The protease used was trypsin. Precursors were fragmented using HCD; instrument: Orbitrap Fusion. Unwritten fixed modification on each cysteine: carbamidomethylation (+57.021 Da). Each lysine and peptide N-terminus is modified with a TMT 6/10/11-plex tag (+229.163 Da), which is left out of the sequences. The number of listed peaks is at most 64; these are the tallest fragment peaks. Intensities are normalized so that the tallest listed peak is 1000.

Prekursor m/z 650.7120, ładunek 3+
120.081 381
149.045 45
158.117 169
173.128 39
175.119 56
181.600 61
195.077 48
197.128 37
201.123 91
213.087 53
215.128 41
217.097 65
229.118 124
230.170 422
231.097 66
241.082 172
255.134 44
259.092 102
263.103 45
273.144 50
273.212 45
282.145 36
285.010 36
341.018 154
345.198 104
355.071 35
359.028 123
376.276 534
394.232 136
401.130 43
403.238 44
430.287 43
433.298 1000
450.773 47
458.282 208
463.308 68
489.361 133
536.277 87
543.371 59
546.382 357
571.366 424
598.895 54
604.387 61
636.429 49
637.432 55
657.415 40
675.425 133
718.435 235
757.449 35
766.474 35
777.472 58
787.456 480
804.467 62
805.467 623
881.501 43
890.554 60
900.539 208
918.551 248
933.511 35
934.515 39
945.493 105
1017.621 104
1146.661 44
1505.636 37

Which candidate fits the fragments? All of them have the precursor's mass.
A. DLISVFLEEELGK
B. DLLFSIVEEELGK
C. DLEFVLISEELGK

B, i.e. DLLFSIVEEELGK.

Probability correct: 0.99
Peaks accounted for: {"F immonium": 120.081, "internal SI-CO": 173.128, "internal SI": 201.123, "internal VE": 229.118, "tag ion": 230.170, "internal EE-CO": 231.097, "internal EE-H2O": 241.082, "internal EE": 259.092, "b1": 345.198, "y1": 376.276, "a2": 430.287, "y2": 433.298, "b2": 458.282, "a3": 543.371, "y3": 546.382, "b3": 571.366, "y4-H2O": 657.415, "y4": 675.425, "b4": 718.435, "a5": 777.472, "b5-H2O": 787.456, "y5": 804.467, "b5": 805.467, "a6": 890.554, "b6-H2O": 900.539, "b6": 918.551, "y6": 933.511, "y6 isotope": 934.515, "b7": 1017.621, "b8": 1146.661}